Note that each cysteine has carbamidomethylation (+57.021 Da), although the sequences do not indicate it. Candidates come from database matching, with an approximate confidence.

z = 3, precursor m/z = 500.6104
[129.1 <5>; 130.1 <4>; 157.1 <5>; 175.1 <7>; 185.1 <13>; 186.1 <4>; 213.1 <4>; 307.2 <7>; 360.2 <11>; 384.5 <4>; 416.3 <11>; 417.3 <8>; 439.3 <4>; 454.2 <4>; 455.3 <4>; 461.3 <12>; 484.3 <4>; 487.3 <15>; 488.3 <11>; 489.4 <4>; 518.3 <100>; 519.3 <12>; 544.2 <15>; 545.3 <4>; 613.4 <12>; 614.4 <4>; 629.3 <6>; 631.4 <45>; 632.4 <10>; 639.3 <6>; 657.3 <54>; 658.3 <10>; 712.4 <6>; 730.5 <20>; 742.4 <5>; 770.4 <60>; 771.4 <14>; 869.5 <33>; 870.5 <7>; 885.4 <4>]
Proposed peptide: KGDGGELIVLGTGQR
Posterior probability: 99%
PTMs: none | Calculated mass: 1498.8104 Da | Precursor mass error: -0.7 ppm | Matched intensity: 77% | Bond coverage: 8 of 14 | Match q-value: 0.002 | Protein: Cell division protein FtsA (ftsA, A0ABU5LRW8) | Location: 27-41 | Measured neutral mass: 1498.809 Da | Order not shown by the fragments: K1-E6, G13-Q14
Interpreted peaks:
157.1	y1-H2O
175.1	y1
360.2	y3
461.3	y4
518.3	y5
519.3	y5+i
544.2	b6
545.3	b6+i
613.4	y6-H2O
631.4	y6
632.4	y6+i
639.3	b7-H2O
657.3	b7
658.3	b7+i
730.5	y7
770.4	b8
771.4	b8+i
869.5	b9
870.5	b9+i

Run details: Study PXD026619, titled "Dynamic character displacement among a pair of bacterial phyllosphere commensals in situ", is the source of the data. Species in the dataset: Rhizobium sp. Leaf68 and Sphingomonas sp. Leaf257. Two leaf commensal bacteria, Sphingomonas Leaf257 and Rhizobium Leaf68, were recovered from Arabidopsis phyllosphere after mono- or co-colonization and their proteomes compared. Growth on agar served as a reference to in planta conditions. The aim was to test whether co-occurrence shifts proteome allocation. Cleaved with trypsin. Spectra were acquired by HCD fragmentation; the instrument was Orbitrap Fusion. The fragment scans are low resolution (about ±0.5 m/z).